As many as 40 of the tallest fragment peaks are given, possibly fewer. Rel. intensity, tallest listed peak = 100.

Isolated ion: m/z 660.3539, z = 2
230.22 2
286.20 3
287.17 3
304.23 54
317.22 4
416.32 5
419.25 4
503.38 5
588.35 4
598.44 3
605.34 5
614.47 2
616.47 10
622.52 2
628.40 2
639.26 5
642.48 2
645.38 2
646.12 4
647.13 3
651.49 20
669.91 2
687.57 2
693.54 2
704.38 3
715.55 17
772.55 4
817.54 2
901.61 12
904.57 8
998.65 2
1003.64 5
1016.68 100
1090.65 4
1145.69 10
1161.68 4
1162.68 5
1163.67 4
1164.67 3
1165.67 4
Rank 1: [TMT6plex]-SVSLVGEDER [high, 99%]
Elemental formula: C52[13C]4H95N14[15N]O21; Calculated mass: 1318.6931 Da; Precursor mass error: +0.1 ppm; Matched intensity: 83%; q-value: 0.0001; Protein match: Probable ATP-dependent RNA helicase DDX27 (DDX27, Q96GQ7); Position in protein: 532-541; Order taken from the database: none
Peak annotations:
286.20 → y2-H2O
287.17 → y2-NH3
304.23 → y2
317.22 → b1
416.32 → b2
419.25 → y3
503.38 → b3
588.35 → y5-NH3
598.44 → b4-H2O
605.34 → y5
616.47 → b4
651.49 → parent-H2O^2
704.38 → y6
715.55 → b5
772.55 → b6
817.54 → y7
901.61 → b7
904.57 → y8
998.65 → b8-H2O
1003.64 → y9
1016.68 → b8
1145.69 → b9

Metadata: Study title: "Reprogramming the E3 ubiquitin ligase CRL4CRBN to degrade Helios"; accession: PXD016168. Derived from Homo sapiens. Experimental condition: run type: fraction series; strain: Jurkat; material: cells; health: T-cell acute lymphoblastic leukemia cell line; time: 4 hours; tmt channels: vehicle (DMSO) x3, ALV1 1 µM, ALV2 1 µM; fraction: 12. The digestion used trypsin. The fragmentation method was CID, and the measurements were made on Orbitrap Fusion Lumos. Expect fragment mass errors of up to 0.5 m/z.